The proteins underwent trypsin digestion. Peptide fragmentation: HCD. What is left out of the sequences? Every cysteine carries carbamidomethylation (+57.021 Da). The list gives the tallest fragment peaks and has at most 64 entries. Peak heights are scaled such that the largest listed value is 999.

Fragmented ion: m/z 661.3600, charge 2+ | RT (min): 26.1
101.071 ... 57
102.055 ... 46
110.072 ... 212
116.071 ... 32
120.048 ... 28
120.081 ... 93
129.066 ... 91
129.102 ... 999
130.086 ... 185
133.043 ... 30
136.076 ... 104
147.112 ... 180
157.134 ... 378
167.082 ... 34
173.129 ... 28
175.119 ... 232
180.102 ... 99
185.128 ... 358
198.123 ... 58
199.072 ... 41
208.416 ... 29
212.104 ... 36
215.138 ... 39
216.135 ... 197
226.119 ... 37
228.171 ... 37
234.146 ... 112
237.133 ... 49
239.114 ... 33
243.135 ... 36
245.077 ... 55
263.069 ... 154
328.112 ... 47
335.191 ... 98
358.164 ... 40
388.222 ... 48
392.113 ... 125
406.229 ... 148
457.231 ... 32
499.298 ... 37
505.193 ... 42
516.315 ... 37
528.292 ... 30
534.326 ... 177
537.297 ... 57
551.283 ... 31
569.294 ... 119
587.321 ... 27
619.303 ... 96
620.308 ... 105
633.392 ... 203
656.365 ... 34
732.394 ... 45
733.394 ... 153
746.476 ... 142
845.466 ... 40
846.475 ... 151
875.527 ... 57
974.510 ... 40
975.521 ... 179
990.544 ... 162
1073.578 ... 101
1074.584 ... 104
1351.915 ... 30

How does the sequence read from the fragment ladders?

For the precursor at m/z 661.3600 in charge state 2+, the neutral mass is 1320.705 Da.

y ladder (C-terminus first), start = water + proton (19.018):
y1 147.112: +128.094 = K
y2 234.146: +87.034 = S
y3 335.191: +101.045 = T
y4 406.229: +71.038 = A
y5 534.326: +128.097 = K
y6 633.392: +99.066 = V
y7 746.476: +113.084 = L/I
y8 875.527: +129.051 = E
y9 990.544: +115.017 = D
Spacing between the final y ion and MH+: 331.17 = unidentified residues

These steps get as far as [331.17]DELVKATSK, leaving the gaps open. Leu and Ile weigh the same, so both are written L.

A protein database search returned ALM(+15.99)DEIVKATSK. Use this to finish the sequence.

331.17 = ALM(+15.99) (calculated 331.157)
Total: 1320.696 Da calculated, 1320.705 Da from the precursor.

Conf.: 0.90
Marked peaks:
* 102.055 = immonium E
* 129.102 = y1-H2O
* 130.086 = y1-NH3
* 147.112 = y1
* 157.134 = a2
* 185.128 = b2
* 216.135 = y2-H2O
* 234.146 = y2
* 335.191 = y3
* 388.222 = y4-H2O
* 392.113 = int M(+15.99)DE
* 406.229 = y4
* 457.231 = int DEIV
* 505.193 = int LM(+15.99)DE
* 516.315 = y5-H2O
* 534.326 = y5
* 537.297 = y10-CH4SO++
* 569.294 = y10++
* 633.392 = y6
* 746.476 = y7
* 875.527 = y8
* 990.544 = y9
* 1073.578 = y10-CH4SO
* 1074.584 = y10-CH4SO M+1